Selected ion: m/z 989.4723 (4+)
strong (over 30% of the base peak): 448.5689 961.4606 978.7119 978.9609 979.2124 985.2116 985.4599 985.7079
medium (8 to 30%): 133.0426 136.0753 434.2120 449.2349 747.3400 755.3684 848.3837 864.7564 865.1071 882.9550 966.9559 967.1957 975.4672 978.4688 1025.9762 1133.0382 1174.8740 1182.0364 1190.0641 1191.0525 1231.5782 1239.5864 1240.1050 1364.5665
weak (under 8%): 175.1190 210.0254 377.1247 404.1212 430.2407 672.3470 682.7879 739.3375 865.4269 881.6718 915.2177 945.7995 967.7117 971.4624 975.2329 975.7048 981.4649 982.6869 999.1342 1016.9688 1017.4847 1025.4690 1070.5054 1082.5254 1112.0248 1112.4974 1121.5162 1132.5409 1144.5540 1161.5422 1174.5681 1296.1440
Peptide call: [Carbamyl]-AYRPSETLC[Carbamidomethyl]GGELVDTLQFVC[Carbamidomethyl]GDRGFYFSRPASR (90%)
Modified residues: carbamylation on the N-terminus, carbamidomethylation on C9 and carbamidomethylation on C21 | Monoisotopic mass: 3953.8577 Da | Mass error: +0.6 ppm | Cleavages seen: 14 of 33 | Protein match: Insulin-like growth factor 2 (IGF2, P01344) | Location: 25-58 | Measured neutral mass: 3953.860 Da
Fragment ions: 175.12 [y1] | 430.24 [y4] | 672.35 [y11++] | 448.57 [y11+++] | 1025.47 [y17++] | 1132.54 [y19++] | 755.37 [y19+++] | 1190.06 [y20++] | 1239.59 [y21++] | 1296.14 [y22++] | 1174.57 [y31+++] | 434.21 [b3] | 747.34 [b6] | 848.38 [b7] | 961.46 [b8] | 1121.52 [b9] | 1364.57 [b12] | 682.79 [b12++] | 739.34 [b13++] | 1017.48 [b18++] | 1016.97 [y17-NH3++] | 1082.53 [b19-NH3++] | 985.21 [p-NH3++++] | 404.12 [C[Carbamidomethyl]GGE internal] | 133.04 [immonium C(cam)] | 136.08 [immonium Y] | 985.46 [p-NH3++++ isotope] | 985.71 [p-NH3++++ 2nd isotope] | 1025.98 [y17++ isotope] | 1133.04 [y19++ isotope]

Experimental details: Taxonomy: Homo sapiens. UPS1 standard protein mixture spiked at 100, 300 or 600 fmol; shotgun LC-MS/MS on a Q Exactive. Fragmented by HCD.